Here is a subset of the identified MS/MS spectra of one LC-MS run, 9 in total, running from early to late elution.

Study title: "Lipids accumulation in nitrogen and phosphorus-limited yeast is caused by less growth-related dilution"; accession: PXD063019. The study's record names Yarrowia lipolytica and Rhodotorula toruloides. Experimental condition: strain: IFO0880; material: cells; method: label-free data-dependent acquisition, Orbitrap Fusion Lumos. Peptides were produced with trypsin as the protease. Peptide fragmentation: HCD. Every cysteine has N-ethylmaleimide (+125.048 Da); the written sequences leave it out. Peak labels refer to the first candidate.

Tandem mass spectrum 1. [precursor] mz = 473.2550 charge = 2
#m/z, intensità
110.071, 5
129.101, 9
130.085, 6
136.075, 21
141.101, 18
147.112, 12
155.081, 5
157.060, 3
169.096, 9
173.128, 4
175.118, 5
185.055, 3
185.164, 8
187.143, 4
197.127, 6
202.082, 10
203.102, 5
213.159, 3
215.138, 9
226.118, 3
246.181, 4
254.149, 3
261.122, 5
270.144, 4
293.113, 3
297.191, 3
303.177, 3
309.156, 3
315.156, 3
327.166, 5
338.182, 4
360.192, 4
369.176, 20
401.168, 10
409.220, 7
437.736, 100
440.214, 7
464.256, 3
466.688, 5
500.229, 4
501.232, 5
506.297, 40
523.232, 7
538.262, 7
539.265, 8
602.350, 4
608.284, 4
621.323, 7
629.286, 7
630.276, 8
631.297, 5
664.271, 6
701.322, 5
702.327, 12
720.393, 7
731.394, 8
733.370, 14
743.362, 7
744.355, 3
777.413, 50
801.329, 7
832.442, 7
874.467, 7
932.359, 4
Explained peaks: 129.101 y1-H2O | 130.085 y1-NH3 | 136.075 immonium Y | 141.101 a2 | 147.112 y1 | 155.081 int PG | 169.096 b2 | 226.118 b3 | 246.181 y2 | 254.149 int PGV | 261.122 int PY | 360.192 int PYV | 369.176 int PGVD | 437.736 y8^2 | 440.214 b5 | 506.297 y4 | 621.323 y5 | 720.393 y6 | 777.413 y7 | 874.467 y8
Proposed peptide: APGVDPYVK
Conf.: 0.99
Alternatives: none in contention
Modified residues: none; Chemical formula: C44H68N10O13; Explained intensity: 58%

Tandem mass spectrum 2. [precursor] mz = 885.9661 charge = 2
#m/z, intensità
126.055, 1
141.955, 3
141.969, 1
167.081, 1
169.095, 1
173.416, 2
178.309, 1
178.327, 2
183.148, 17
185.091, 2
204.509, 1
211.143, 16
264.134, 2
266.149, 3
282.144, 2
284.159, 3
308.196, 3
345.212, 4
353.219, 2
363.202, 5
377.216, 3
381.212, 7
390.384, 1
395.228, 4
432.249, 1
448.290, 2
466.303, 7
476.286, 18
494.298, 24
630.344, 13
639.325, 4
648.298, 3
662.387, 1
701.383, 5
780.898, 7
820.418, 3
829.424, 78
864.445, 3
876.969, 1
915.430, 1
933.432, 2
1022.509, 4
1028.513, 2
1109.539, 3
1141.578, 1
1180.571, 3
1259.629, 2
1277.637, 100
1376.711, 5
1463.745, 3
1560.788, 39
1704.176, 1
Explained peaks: 167.081 int PS-H2O | 169.095 int PA | 183.148 a2 | 185.091 int PS | 211.143 b2 | 264.134 int PPS-H2O | 266.149 int PSV-H2O | 282.144 int PPS | 284.159 int PSV | 308.196 b3 | 345.212 y3 | 377.216 b4-H2O | 381.212 int PPSV | 395.228 b4 | 432.249 y4 | 466.303 a5 | 476.286 b5-H2O | 494.298 b5 | 630.344 y6 | 639.325 y13^2 | 662.387 b7 | 701.383 y7 | 780.898 y16^2 | 820.418 y17-H2O^2 | 829.424 y17^2 | 864.445 y8 | 876.969 precursor-H2O^2 | 1022.509 y10 | 1109.539 y11 | 1141.578 b12 | 1259.629 y13-H2O | 1277.637 y13 | 1376.711 y14 | 1463.745 y15 | 1560.788 y16
Proposed peptide: LPPSVPASSAYAPTSPTK
Conf.: 0.99
Alternatives: none in contention
Modified residues: none; Chemical formula: C80H127N19O26; Explained intensity: 92%

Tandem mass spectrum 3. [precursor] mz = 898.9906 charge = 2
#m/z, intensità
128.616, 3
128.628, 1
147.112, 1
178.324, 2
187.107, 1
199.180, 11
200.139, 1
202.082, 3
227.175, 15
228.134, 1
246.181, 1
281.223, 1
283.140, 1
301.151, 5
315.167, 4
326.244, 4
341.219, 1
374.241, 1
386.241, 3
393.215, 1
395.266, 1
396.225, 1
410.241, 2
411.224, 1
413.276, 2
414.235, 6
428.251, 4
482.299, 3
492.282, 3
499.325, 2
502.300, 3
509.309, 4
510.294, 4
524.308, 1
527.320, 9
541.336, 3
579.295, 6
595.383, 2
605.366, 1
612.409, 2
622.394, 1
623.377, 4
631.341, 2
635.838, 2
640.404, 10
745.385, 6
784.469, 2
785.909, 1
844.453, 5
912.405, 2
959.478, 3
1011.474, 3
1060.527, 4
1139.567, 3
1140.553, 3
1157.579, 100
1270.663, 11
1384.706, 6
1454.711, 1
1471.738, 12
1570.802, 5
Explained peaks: 147.112 y1 | 187.107 int VS | 199.180 a2 | 200.139 int NL-CO | 202.082 int SN | 227.175 b2 | 228.134 int NL | 246.181 y2 | 283.140 int VSN-H2O | 301.151 int VSN | 315.167 int SNL | 326.244 b3 | 374.241 y3 | 395.266 b4-H2O | 413.276 b4 | 414.235 int IVSN | 499.325 a5 | 502.300 y4 | 509.309 b5-H2O | 510.294 b5-NH3 | 527.320 b5 | 579.295 y10^2 | 612.409 a6 | 622.394 b6-H2O | 623.377 b6-NH3 | 631.341 y5 | 635.838 y11^2 | 640.404 b6 | 745.385 y6 | 785.909 y14^2 | 844.453 y7 | 959.478 y8 | 1060.527 y9 | 1139.567 y10-H2O | 1140.553 y10-NH3 | 1157.579 y10 | 1270.663 y11 | 1384.706 y12 | 1454.711 y13-NH3 | 1471.738 y13 | 1570.802 y14
Proposed peptide: IIVSNLPTDVNEQQVK
Conf.: 0.99
Alternatives: none in contention
Modified residues: none; Chemical formula: C78H133N21O27; Explained intensity: 87%

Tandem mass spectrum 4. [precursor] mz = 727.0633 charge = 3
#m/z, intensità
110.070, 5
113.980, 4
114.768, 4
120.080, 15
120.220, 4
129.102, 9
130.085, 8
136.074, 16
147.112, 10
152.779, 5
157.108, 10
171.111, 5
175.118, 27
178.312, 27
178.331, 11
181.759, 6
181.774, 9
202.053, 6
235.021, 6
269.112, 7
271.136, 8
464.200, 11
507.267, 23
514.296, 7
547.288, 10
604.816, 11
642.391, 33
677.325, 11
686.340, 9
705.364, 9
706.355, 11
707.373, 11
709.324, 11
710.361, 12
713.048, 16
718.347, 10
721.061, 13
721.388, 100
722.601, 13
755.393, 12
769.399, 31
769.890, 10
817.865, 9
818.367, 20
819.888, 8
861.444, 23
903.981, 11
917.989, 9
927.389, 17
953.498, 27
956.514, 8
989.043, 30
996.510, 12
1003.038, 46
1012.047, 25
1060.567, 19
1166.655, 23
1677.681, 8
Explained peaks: 120.080 immonium F | 136.074 immonium Y | 157.108 y1-H2O | 171.111 int AV | 175.118 y1 | 507.267 b7^2 | 547.288 b4 | 642.391 y6 | 710.361 b5 | 721.061 precursor-H2O^3 | 721.388 precursor-NH3^3 | 769.399 b12^2 | 861.444 b14^2 | 917.989 b15^2 | 953.498 b16^2 | 956.514 y9 | 996.510 b7-NH3 | 1003.038 b17^2 | 1012.047 y17^2 | 1166.655 y11
Proposed peptide: RYNLYFRPLANEPSLAVR
Conf.: 0.99
Alternatives: none in contention
Modified residues: none; Chemical formula: C100H155N29O26; Explained intensity: 54%

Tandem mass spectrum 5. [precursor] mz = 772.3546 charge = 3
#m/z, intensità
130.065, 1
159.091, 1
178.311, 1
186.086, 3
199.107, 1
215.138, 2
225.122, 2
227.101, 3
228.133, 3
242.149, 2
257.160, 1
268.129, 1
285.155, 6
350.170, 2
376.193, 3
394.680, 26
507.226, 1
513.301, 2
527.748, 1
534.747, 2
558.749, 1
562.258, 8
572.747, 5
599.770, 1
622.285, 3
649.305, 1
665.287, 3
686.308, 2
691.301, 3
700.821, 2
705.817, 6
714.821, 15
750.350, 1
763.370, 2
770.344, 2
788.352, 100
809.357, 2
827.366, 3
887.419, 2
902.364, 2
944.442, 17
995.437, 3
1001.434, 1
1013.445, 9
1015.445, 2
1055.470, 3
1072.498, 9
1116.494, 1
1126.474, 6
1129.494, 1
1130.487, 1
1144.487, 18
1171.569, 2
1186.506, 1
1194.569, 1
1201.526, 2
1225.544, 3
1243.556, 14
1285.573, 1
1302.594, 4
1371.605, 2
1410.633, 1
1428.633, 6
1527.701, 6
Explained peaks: 159.091 immonium W | 186.086 int QG | 199.107 int PE-CO | 215.138 a2 | 225.122 b2-H2O | 227.101 int PE | 228.133 int VQ | 242.149 int IGA | 285.155 int VQG | 376.193 y4 | 394.680 y8^2 | 507.226 b9^2 | 527.748 y11-H2O^2 | 562.258 y6 | 572.747 b10^2 | 622.285 b11^2 | 686.308 b12^2 | 691.301 y7 | 705.817 b13-H2O^2 | 714.821 b13^2 | 770.344 y8-H2O | 788.352 y8 | 809.357 b8-H2O | 827.366 b8 | 887.419 y9 | 944.442 y10 | 995.437 b9-H2O | 1013.445 b9 | 1055.470 y11-NH3 | 1072.498 y11 | 1116.494 a10 | 1126.474 b10-H2O | 1144.487 b10 | 1171.569 y12 | 1225.544 b11-H2O | 1243.556 b11 | 1285.573 y13-NH3 | 1371.605 b12 | 1410.633 b13-H2O | 1428.633 b13 | 1527.701 b14
Proposed peptide: EIGAGHDFWMVQGVPEGEGSGR
Conf.: 0.90
Alternatives: none in contention
Modified residues: none; Chemical formula: C100H147N29O33S; Explained intensity: 89%

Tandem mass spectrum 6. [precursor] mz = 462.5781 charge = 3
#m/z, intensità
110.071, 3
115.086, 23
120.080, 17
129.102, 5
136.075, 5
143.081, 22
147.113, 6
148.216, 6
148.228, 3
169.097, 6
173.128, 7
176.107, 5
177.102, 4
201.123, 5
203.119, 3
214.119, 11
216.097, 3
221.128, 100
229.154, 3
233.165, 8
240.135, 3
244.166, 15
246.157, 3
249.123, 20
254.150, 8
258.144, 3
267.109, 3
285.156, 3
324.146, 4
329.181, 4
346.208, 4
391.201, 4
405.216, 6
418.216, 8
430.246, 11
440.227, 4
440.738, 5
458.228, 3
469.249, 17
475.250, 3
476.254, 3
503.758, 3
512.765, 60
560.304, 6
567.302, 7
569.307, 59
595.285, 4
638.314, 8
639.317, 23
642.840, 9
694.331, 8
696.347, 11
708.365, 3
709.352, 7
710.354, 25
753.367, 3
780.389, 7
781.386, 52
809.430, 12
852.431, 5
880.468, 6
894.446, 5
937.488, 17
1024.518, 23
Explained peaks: 110.071 immonium H | 120.080 immonium F | 129.102 y1-H2O | 147.113 y1 | 173.128 int LS-CO | 201.123 int LS | 216.097 int SGA | 221.128 a2 | 240.135 int LSG-H2O | 244.166 y2 | 249.123 b2 | 258.144 int LSG | 267.109 int EH | 324.146 int HW | 329.181 int LSGA | 405.216 y6^2 | 430.246 y3 | 440.738 y7^2 | 469.249 y8^2 | 503.758 y9-H2O^2 | 512.765 y9^2 | 560.304 y10-H2O^2 | 567.302 y4 | 569.307 y10^2 | 642.840 y11^2 | 696.347 y5 | 809.430 y6 | 880.468 y7 | 937.488 y8 | 1024.518 y9
Proposed peptide: TFLSGALEHWPK
Conf.: 0.99
Alternatives: none in contention
Modified residues: none; Chemical formula: C66H96N16O17; Explained intensity: 61%

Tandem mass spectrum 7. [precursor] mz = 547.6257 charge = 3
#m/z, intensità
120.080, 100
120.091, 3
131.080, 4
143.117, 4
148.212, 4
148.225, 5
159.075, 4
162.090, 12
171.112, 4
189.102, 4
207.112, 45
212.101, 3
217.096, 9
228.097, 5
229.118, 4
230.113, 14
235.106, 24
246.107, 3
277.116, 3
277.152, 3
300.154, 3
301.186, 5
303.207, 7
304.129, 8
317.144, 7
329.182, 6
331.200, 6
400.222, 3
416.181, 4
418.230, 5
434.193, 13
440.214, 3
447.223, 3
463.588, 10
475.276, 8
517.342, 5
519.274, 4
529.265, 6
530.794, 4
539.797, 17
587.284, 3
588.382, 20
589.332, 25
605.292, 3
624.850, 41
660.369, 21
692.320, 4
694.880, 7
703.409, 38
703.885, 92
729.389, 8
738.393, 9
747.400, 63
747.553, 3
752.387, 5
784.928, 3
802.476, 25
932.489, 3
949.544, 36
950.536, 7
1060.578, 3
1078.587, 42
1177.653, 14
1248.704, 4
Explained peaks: 120.080 immonium F | 131.080 int SA-CO | 143.117 int AV-CO | 159.075 int SA | 171.112 int AV | 207.112 a2 | 212.101 int SAA-H2O | 217.096 b2-H2O | 228.097 int SSA-H2O | 229.118 int VE | 230.113 int SAA | 235.106 b2 | 246.107 int SSA | 277.116 int EF | 300.154 int AVE | 304.129 b3-H2O | 317.144 int SSAA | 329.182 int SAAV | 447.223 int AVEF | 475.276 y8^2 | 517.342 y4 | 530.794 y9-H2O^2 | 539.797 y9^2 | 588.382 y5 | 589.332 y10^2 | 624.850 y11^2 | 660.369 y12^2 | 692.320 b7 | 694.880 y13-H2O^2 | 703.409 y6 | 703.885 y13^2 | 738.393 y14-H2O^2 | 747.400 y14^2 | 802.476 y7 | 949.544 y8 | 1060.578 y9-H2O | 1078.587 y9 | 1177.653 y10
Proposed peptide: FSSAAVEFVDATLRK
Conf.: 0.99
Alternatives: none in contention
Modified residues: none; Chemical formula: C74H117N19O23; Explained intensity: 84%

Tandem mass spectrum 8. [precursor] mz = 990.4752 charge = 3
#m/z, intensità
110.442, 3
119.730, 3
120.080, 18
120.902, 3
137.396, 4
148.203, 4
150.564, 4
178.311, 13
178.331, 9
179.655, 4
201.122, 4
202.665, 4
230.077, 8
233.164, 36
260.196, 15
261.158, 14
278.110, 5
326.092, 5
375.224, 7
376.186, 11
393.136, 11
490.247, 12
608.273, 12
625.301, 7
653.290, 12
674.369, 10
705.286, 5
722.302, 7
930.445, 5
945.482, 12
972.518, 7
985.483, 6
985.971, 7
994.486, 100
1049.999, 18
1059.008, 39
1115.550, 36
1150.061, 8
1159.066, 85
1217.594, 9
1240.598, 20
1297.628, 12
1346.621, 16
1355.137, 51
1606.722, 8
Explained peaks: 120.080 immonium F | 201.122 int SI | 230.077 int DN | 233.164 a2 | 260.196 y2 | 261.158 b2 | 278.110 int NY | 375.224 y3 | 376.186 b3 | 393.136 int DNY | 490.247 y4 | 653.290 b5 | 674.369 y6 | 722.302 b6-H2O | 945.482 y9 | 985.483 y19-H2O^2 | 985.971 y19-NH3^2 | 994.486 y19^2 | 1049.999 y20-H2O^2 | 1059.008 y20^2 | 1115.550 y21^2 | 1150.061 y22-H2O^2 | 1159.066 y22^2 | 1217.594 y12 | 1240.598 b23^2 | 1297.628 y24^2 | 1346.621 y13 | 1355.137 y25^2
Proposed peptide: FIDNYSIEPGRAPYEGSQAEAALDDLK
Conf.: 0.99
Alternatives: none in contention
Modified residues: none; Chemical formula: C131H197N33O46; Explained intensity: 85%

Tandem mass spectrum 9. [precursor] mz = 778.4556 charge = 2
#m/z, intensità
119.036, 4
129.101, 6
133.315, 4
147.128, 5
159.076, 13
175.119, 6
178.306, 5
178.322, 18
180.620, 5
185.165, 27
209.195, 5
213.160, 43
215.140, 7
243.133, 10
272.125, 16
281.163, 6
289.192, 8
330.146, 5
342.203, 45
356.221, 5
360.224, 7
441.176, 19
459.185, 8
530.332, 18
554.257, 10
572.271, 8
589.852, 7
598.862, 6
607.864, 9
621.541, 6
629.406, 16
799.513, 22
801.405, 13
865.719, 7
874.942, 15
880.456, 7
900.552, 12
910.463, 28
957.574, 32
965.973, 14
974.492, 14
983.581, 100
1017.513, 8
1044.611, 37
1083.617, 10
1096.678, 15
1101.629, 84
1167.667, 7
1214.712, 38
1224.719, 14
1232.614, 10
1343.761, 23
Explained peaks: 129.101 y1-H2O | 159.076 int GT | 185.165 a2 | 213.160 b2 | 215.140 int LE-CO | 243.133 int LE | 289.192 y3 | 342.203 b3 | 356.221 int LEL | 360.224 y4 | 530.332 y6 | 598.862 y14-H2O^2 | 607.864 y14^2 | 629.406 y7 | 799.513 y9 | 900.552 y10 | 957.574 y11 | 1044.611 y12 | 1083.617 b12 | 1101.629 y13 | 1214.712 y14 | 1343.761 y15
Proposed peptide: VLELGSGTGLVGLAAAK
Conf.: 0.99
Alternatives: none in contention
Modified residues: none; Chemical formula: C69H122N18O22; Explained intensity: 55%